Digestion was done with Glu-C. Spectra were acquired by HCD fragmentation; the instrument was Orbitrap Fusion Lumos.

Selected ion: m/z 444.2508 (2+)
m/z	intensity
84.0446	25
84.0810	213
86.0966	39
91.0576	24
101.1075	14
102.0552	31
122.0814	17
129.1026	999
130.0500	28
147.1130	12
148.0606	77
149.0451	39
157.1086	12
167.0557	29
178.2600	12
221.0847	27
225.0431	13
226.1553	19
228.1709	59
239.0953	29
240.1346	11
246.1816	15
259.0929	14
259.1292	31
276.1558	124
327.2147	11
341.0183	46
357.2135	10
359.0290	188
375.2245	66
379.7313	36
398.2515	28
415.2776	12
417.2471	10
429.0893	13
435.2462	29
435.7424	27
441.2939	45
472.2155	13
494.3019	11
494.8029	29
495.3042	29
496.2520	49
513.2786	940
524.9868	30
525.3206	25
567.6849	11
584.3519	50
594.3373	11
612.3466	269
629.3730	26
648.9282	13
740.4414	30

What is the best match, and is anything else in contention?
RVAADVKE, 99%

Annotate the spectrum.
imm E-18: 84.0446
imm K-17: 84.0810
imm K: 101.1075
imm E: 102.0552
y1-18: 130.0500
y1: 148.0606
int(VK): 228.1709
y2-17: 259.1292
y2: 276.1558
b3: 327.2147
y3-18: 357.2135
y3: 375.2245
b4: 398.2515
p-18^2: 435.2462
p-17^2: 435.7424
b5-17: 496.2520
b5: 513.2786
a6: 584.3519
b6-18: 594.3373
b6: 612.3466
b7: 740.4414

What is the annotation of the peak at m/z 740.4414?
m/z 740.4414, ion b7, the first 7 residues (RVAADVK), charge 1+.

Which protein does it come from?
Serine/threonine-protein kinase PRP4 homolog (PRP4K, Q13523), residues 587 to 594.

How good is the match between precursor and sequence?
Using the theoretical m/z of 444.2509, one obtains an error of -0.2 ppm.